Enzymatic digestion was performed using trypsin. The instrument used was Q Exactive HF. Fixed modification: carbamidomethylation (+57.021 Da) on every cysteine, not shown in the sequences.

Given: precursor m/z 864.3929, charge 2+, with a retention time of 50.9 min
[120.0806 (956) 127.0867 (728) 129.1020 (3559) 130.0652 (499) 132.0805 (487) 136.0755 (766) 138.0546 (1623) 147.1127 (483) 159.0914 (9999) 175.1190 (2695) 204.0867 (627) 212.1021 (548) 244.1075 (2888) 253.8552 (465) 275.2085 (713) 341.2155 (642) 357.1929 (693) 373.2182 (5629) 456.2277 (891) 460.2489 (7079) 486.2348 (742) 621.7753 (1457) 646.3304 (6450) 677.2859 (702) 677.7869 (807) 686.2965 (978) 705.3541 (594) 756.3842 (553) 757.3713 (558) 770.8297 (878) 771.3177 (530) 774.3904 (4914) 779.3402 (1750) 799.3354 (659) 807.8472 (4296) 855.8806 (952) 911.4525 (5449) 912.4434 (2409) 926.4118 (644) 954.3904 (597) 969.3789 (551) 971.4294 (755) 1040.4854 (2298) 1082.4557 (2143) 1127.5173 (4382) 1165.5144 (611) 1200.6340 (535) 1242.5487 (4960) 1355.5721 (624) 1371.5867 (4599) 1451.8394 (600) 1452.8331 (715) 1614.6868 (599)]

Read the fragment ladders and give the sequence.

In neutral form, the 2+ precursor at m/z 864.3929 has a mass of 1726.771 Da.

Stepping through the y ions from the C-terminus, beginning from water plus a proton (19.018):
y1 175.1190: +156.1012 = R
y3 373.2182: +198.0992 = a gap, perhaps P + T
y4 460.2489: +87.0307 = S
y5 646.3304: +186.0815 = W
y6 774.3904: +128.0600 = Q
y7 911.4525: +137.0621 = H
y8 1040.4854: +129.0329 = E
y9 1127.5173: +87.0319 = S
y10 1242.5487: +115.0314 = D
y11 1371.5867: +129.0380 = E
y13 1614.6868: +243.1001 = a gap, perhaps D + Q, or E + N, or G + W
How far from the last y ion to MH+? 113.09 = L/I

In the b series, reading runs from the N-terminus and begins at a proton (1.007):
b? 357.1929: +356.1856 = a gap, not read here
b? 486.2348: +129.0419 = E
b? 954.3904: +468.1556 = a gap, not read here
b? 1082.4557: +128.0653 = Q
b? 1355.5721: +273.1164 = a gap, perhaps C(+57.02) + L/I, or S + W
Beyond the last b ion, up to the whole peptide (MH+, less water): 354.20 = a gap, not read here

These singly charged ions give only part of the sequence: L<243.1001>EDSEHQWS<198.0992>R. L is written for L/I.

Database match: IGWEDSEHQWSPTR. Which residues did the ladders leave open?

GW weighs 243.101, for the gap of 243.1001.
PT weighs 198.100, for the gap of 198.0992.
The peptide's calculated mass is 1726.770 Da.

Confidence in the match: 99%
Assigned peaks:
159.0914 → immonium W
175.1190 → y1
244.1075 → int(GW)
357.1929 → b3
373.2182 → y3
456.2277 → y7 2+
460.2489 → y4
486.2348 → b4
621.7753 → y10 2+
646.3304 → y5
677.2859 → y11-H2O 2+
677.7869 → y11-NH3 2+
686.2965 → y11 2+
756.3842 → y6-H2O
757.3713 → y6-NH3
770.8297 → y12-NH3 2+
774.3904 → y6
779.3402 → y12 2+
799.3354 → b7-H2O
807.8472 → y13 2+
855.8806 → precursor-NH3 2+
911.4525 → y7
954.3904 → b8
1040.4854 → y8
1082.4557 → b9
1127.5173 → y9
1242.5487 → y10
1355.5721 → b11
1371.5867 → y11
1614.6868 → y13